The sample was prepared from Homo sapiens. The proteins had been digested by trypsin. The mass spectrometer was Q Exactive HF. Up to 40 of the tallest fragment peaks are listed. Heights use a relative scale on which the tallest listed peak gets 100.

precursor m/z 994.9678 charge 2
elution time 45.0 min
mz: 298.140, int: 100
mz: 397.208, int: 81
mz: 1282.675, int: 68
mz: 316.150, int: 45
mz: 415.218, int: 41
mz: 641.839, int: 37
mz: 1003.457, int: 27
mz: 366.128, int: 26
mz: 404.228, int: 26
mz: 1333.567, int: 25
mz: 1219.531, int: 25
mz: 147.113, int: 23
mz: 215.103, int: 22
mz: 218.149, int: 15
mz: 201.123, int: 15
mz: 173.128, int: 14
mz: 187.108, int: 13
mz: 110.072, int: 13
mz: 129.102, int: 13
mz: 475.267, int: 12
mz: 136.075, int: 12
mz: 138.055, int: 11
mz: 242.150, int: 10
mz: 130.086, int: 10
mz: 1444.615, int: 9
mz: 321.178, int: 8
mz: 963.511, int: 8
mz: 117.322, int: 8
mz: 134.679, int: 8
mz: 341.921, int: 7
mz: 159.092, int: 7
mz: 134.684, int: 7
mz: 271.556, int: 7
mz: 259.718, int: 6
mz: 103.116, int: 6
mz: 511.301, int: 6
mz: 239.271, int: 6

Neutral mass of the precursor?
1987.921 Da; that is (m/z − 1.00728) times 2.

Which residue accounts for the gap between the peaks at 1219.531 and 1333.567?
Gap 114.036: asparagine (N), residue mass 114.043.

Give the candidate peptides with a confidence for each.
DVTVLQNTDGNNNEAWAK, 99%

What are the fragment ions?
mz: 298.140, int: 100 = b3-H2O
mz: 397.208, int: 81 = b4-H2O
mz: 1282.675, int: 68 = ?
mz: 316.150, int: 45 = b3
mz: 415.218, int: 41 = b4
mz: 641.839, int: 37 = ?
mz: 1003.457, int: 27 = y9
mz: 366.128, int: 26 = ?
mz: 404.228, int: 26 = y3
mz: 1333.567, int: 25 = y12
mz: 1219.531, int: 25 = y11
mz: 147.113, int: 23 = y1
mz: 215.103, int: 22 = b2
mz: 218.149, int: 15 = y2
mz: 201.123, int: 15 = y2-NH3
mz: 173.128, int: 14 = ?
mz: 187.108, int: 13 = a2
mz: 110.072, int: 13 = ?
mz: 129.102, int: 13 = y1-H2O
mz: 475.267, int: 12 = y4
mz: 136.075, int: 12 = ?
mz: 138.055, int: 11 = ?
mz: 242.150, int: 10 = LQ internal
mz: 130.086, int: 10 = y1-NH3
mz: 1444.615, int: 9 = y13-NH3
mz: 321.178, int: 8 = ?
mz: 963.511, int: 8 = ?
mz: 117.322, int: 8 = ?
mz: 134.679, int: 8 = ?
mz: 341.921, int: 7 = ?
mz: 159.092, int: 7 = immonium W
mz: 134.684, int: 7 = ?
mz: 271.556, int: 7 = ?
mz: 259.718, int: 6 = ?
mz: 103.116, int: 6 = ?
mz: 511.301, int: 6 = ?
mz: 239.271, int: 6 = ?

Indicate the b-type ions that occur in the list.
b2, b3 and b4.

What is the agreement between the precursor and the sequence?
The computed m/z is 994.9691; the error is therefore -1.3 ppm.